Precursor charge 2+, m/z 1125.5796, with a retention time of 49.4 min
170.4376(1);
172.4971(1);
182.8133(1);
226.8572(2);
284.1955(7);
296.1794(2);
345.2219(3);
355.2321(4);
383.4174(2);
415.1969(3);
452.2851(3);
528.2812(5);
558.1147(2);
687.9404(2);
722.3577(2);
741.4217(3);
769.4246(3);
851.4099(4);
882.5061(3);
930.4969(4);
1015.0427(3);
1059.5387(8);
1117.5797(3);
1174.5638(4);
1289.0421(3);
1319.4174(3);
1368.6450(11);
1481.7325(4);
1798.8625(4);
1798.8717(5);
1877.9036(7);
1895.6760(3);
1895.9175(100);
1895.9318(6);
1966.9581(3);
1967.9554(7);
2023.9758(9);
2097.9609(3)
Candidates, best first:
  LIGAPPGYIGHDEGGQLTEAVR (confident)
Calculated mass: 2249.1440 Da
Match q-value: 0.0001
Organism: Staphylococcus aureus
Ions assigned:
- 284.1955: b3
- 345.2219: y3
- 355.2321: b4
- 415.1969: internal PPGY
- 452.2851: b5
- 528.2812: internal PPGYI
- 741.4217: a8
- 769.4246: b8
- 851.4099: y16++
- 882.5061: b9
- 930.4969: y9
- 1059.5387: y10
- 1174.5638: y11
- 1368.6450: y13
- 1481.7325: y14
- 1798.8717: y17
- 1877.9036: y18-H2O
- 1895.9175: y18
- 1966.9581: y19
- 2023.9758: y20

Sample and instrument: The analysed material came from Staphylococcus aureus. Recorded for this sample: extract: insoluble protein fraction, trypsin digest. The protease here was trypsin. Acquisition instrument: Q Exactive.